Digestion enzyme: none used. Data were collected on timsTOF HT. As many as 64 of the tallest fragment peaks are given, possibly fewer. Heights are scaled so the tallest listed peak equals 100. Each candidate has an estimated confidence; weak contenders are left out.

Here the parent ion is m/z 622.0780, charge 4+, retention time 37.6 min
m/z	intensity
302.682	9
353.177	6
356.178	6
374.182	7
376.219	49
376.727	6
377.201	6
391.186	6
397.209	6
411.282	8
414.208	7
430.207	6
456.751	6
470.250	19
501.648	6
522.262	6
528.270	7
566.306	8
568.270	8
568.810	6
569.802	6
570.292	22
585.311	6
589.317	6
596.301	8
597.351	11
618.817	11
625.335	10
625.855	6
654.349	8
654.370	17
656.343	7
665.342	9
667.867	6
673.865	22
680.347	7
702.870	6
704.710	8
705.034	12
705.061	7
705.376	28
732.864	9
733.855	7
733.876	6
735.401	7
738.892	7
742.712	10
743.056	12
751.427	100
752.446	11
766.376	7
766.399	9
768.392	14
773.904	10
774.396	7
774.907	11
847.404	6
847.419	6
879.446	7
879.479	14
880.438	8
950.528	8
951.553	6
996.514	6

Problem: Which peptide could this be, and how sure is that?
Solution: MKNPFAHLAEPLDAAQPGKRFF (0.99)

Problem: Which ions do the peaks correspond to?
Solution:
- 597.35: y4
- 654.37: y5
- 751.43: y6
- 376.22: y6 2+
- 879.48: y7
- 950.53: y8
- 625.34: y11 2+
- 673.87: y12 2+
- 773.90: y14 2+
- 704.71: y19 3+
- 742.71: y20 3+
- 589.32: y21 4+
- 374.18: b3
- 470.25: b8 2+
- 570.29: b10 2+
- 618.82: b11 2+
- 732.86: b13 2+
- 768.39: b14 2+
- 665.34: y12-NH3 2+
- 356.18: b3-H2O
- 397.21: internal PLDA
- 430.21: internal NPFA
- 566.31: internal PFAHL
- 596.30: internal PLDAAQ